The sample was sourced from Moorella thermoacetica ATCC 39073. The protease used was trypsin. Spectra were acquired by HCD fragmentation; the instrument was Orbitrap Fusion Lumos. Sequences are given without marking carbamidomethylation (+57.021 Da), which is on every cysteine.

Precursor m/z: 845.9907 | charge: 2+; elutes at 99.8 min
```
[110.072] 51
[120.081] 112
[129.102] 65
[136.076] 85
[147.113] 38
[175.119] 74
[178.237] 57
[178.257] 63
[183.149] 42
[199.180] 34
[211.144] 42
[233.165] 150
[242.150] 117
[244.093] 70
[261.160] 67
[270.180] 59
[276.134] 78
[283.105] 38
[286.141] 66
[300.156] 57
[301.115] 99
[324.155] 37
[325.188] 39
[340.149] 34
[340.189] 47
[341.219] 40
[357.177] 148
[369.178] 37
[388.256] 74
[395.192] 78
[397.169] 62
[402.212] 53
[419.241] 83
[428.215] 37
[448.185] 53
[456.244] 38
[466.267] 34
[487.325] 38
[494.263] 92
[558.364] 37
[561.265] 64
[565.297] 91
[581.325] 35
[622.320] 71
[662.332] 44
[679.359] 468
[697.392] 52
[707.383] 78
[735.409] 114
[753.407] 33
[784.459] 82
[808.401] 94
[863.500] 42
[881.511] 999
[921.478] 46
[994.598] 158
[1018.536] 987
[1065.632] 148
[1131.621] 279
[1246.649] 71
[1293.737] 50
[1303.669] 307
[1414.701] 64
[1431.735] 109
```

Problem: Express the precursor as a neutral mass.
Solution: Take the m/z, subtract 1.00728, multiply what remains by 2, and you get 1689.967 Da.

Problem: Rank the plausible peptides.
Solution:
- GVLQDLALPPEAVAGIK 99%

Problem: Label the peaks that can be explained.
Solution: 129.102 = a_2, 147.113 = y_1, 242.150 = AVA internal, 270.180 = b_3, 300.156 = DLA internal, 324.155 = PPE internal, 341.219 = VLQ internal, 357.177 = LQD internal, 388.256 = y_4, 395.192 = PPEA internal, 428.215 = QDLA internal, 456.244 = VLQD internal, 487.325 = y_5, 494.263 = PPEAV internal, 558.364 = y_6, 565.297 = PPEAVA internal, 697.392 = b_7, 784.459 = y_8, 863.500 = y_9-H2O, 881.511 = y_9, 994.598 = y_10, 1065.632 = y_11, 1293.737 = y_13
Probable second peptide in the scan: IFQGDLPLEPYPFR, charge 2, m/z 846.44; its peaks: 175.119 = y_1, 261.160 = b_2, 419.241 = y_3, 561.265 = b_5, 679.359 = y_5, 808.401 = y_6, 921.478 = y_7, 1018.536 = y_8, 1131.621 = y_9, 1246.649 = y_10, 1303.669 = y_11, 1431.735 = y_12